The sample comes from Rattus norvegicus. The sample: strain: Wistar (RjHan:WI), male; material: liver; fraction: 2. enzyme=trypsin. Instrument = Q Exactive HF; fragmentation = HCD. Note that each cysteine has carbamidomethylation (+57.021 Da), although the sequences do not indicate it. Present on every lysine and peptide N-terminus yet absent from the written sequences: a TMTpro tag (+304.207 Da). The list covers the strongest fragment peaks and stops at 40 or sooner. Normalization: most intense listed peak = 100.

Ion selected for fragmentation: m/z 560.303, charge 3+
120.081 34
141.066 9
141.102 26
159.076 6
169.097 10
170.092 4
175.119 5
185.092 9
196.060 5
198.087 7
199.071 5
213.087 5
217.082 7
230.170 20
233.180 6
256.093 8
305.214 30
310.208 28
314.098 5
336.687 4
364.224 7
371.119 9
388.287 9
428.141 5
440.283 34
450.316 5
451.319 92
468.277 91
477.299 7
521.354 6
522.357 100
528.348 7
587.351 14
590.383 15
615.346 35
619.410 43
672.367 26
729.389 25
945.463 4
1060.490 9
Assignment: YFGGTDDPAK [99%]
Monoisotopic mass: 1677.8859 Da; Backbone bonds with an ion: 8 of 9; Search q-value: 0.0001; From protein: Carboxylesterase 1D (Ces1d, P16303); Location: 401-410; Taxon: Rattus norvegicus; Observed mass: 1677.887 Da; Order not fixed by the main ion series: T5-D6
Marked peaks: 120.081 -> imm F | 141.066 -> internal-GT-H2O | 141.102 -> internal-PA-CO | 159.076 -> internal-GT | 169.097 -> internal-PA | 185.092 -> internal-DP-CO | 199.071 -> internal-TD-H2O | 213.087 -> internal-DP | 217.082 -> internal-TD | 305.214 -> cleaved tag | 310.208 -> y3 2+ | 440.283 -> a1 | 451.319 -> y1 | 468.277 -> b1 | 522.357 -> y2 | 587.351 -> a2 | 615.346 -> b2 | 619.410 -> y3 | 672.367 -> b3 | 729.389 -> b4 | 945.463 -> b6 | 1060.490 -> b7